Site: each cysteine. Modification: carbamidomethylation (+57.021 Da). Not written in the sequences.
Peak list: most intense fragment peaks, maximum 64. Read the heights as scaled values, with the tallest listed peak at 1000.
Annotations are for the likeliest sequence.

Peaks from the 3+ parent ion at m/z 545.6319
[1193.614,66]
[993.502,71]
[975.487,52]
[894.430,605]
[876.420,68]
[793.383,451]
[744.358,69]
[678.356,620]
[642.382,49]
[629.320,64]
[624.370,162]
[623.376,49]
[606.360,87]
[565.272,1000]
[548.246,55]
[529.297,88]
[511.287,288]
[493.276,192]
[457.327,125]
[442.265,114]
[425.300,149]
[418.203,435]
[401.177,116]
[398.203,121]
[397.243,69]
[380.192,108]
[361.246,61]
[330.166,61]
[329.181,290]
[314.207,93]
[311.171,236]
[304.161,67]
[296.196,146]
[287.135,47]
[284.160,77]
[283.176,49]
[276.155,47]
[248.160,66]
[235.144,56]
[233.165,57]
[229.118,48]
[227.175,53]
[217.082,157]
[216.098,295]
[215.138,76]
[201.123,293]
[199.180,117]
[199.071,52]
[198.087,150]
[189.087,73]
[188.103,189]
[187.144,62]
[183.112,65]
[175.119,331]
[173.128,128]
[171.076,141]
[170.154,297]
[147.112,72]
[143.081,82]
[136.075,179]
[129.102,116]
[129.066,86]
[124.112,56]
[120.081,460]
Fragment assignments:
* 175.119 = y1
* 304.161 = y2
* 418.203 = y3
* 565.272 = y4
* 678.356 = y5
* 793.383 = y6
* 894.430 = y7
* 993.502 = y8
* 1193.614 = y10
* 216.098 = b2
* 329.181 = b3
* 442.265 = b4
* 529.297 = b5
* 642.382 = b6
* 287.135 = y2-NH3
* 401.177 = y3-NH3
* 548.246 = y4-NH3
* 876.420 = y7-H2O
* 975.487 = y8-H2O
* 198.087 = b2-H2O
* 199.071 = b2-NH3
* 311.171 = b3-H2O
* 511.287 = b5-H2O
* 624.370 = b6-H2O
* 188.103 = a2
* 173.128 = internal-IS-CO
* 183.112 = internal-IS-H2O
* 187.144 = internal-TI-CO
* 189.087 = internal-TD-CO
* 199.180 = internal-II-CO
* 201.123 = internal-IS
* 215.138 = internal-TI
* 217.082 = internal-TD
* 227.175 = internal-II
* 229.118 = internal-DL
* 296.196 = internal-IIS-H2O
* 314.207 = internal-IIS
* 330.166 = internal-TDL
* 120.081 = imm. F
Peptide candidates:
- NTIISLVTDLFNER - 99%
Elemental formula: C72H119N19O24
Precursor error: +3.9 ppm
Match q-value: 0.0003
Organism: Coprothermobacter proteolyticus
Order taken from the database: N1-T2

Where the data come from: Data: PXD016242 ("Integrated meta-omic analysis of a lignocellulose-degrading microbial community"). Cells separated from substrate by centrifugation, bead-beating lysis, SDS-PAGE with each lane cut into 16 slices, in-gel trypsin digestion, C18 desalting; nanoLC-MS/MS on Q Exactive, 90 min gradient, data-dependent top-10, label-free quantification. Sample conditions: organism: SEM1b microbial consortium (Ruminiclostridium thermocellum, Coprothermobacter proteolyticus, Methanothermobacter thermautotrophicus and others); material: cells from culture; medium: spruce cellulose medium; time: 18 h. Proteolysis: trypsin. The instrument in this experiment was Q Exactive; ions were fragmented by HCD.